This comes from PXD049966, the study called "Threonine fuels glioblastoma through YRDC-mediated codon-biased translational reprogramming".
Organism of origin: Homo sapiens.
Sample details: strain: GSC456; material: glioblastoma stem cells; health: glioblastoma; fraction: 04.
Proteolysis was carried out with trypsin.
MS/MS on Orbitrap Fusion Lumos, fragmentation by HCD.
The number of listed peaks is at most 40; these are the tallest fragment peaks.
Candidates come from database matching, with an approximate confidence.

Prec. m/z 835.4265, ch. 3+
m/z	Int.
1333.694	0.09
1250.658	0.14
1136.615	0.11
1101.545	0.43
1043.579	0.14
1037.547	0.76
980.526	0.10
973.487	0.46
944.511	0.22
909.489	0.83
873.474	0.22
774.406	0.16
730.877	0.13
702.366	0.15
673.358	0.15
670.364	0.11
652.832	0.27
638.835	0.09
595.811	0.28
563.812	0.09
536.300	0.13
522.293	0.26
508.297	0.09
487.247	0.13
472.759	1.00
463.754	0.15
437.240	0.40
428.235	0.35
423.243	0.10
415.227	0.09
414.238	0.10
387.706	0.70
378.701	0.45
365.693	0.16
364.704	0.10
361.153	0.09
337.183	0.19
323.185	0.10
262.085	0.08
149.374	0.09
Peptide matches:
- (+304.21)-SGSHTVAVM(+15.99)NVGAPAAGM(+15.99)NAAVR - confident
Formula: C97[13C]7H175N31[15N]2O34S2
Mass error: -0.8 ppm
Bond coverage: 11 of 22
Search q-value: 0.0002
Protein: ATP-dependent 6-phosphofructokinase, muscle type (PFKM, P08237)
Position in protein: 398-420
Precursor neutral mass: 2503.258 Da
Assignments: 973.487 (y10) | 487.247 (y10^2) | 1101.545 (y12 +GA) | 536.300 (b3 +(+304.21)-SGS) | 673.358 (b4 +H) | 337.183 (b4^2) | 774.406 (b5 +T) | 387.706 (b5^2) | 873.474 (b6 +V) | 437.240 (b6^2) | 944.511 (b7 +A) | 472.759 (b7^2) | 1043.579 (b8 +V) | 522.293 (b8^2) | 595.811 (b9^2 +M(+15.99)) | 652.832 (b10^2 +N) | 702.366 (b11^2 +V) | 730.877 (b12^2 +G) | 670.364 (y7-CH4SO) | 909.489 (y10-CH4SO) | 980.526 (y11-CH4SO) | 1037.547 (y12-CH4SO) | 1136.615 (y13-CH4SO) | 1250.658 (y14-CH4SO) | 378.701 (b5-H2O^2) | 428.235 (b6-H2O^2) | 463.754 (b7-H2O^2) | 262.085 (internal-M(+15.99)N) | 361.153 (internal-VM(+15.99)N)